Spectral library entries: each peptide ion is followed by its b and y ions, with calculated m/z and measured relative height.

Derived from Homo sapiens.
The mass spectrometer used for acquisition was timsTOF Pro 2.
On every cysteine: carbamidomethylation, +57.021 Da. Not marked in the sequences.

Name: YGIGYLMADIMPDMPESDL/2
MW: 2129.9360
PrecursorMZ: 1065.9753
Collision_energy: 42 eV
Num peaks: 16
334.1609 39 y3
334.1761 14 b3
554.2609 19 b5
560.2562 100 y5
667.3450 46 b6
691.2967 35 y6
798.3855 44 b7
869.4226 51 b8
903.3764 26 y8
984.4495 6 b9
1034.4169 33 y9
1097.5336 36 b10
1228.5741 19 b11
1262.5280 20 y11
1440.6538 17 b13
1571.6942 14 b14

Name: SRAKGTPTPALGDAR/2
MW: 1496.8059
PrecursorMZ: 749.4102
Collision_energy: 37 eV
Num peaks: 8
601.3416 100 b6
602.3256 56 y6
698.3944 50 b7
699.3784 85 y7
799.4421 18 b8
800.4261 63 y8
967.5320 10 b10
998.5266 41 y10

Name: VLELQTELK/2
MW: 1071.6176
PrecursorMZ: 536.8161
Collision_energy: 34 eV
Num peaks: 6
260.1969 100 y2
490.2871 76 y4
618.3457 72 y5
731.4298 76 y6
860.4724 56 y7
973.5565 84 y8

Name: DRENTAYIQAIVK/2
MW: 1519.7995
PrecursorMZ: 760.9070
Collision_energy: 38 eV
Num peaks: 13
359.2653 91 y3
430.3024 85 y4
558.3610 79 y5
616.2686 60 b5
671.4451 100 y6
687.3057 13 b6
850.3690 59 b7
905.5455 36 y8
963.4531 49 b8
1091.5116 40 b9
1162.5487 32 b10
1275.6328 63 b11
1374.7012 33 b12

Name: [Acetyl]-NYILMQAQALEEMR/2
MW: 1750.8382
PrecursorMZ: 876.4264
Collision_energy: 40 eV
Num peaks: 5
320.1241 34 b2
876.4244 100 y7
876.4284 76 b7
1075.5200 15 y9
1075.5240 44 b9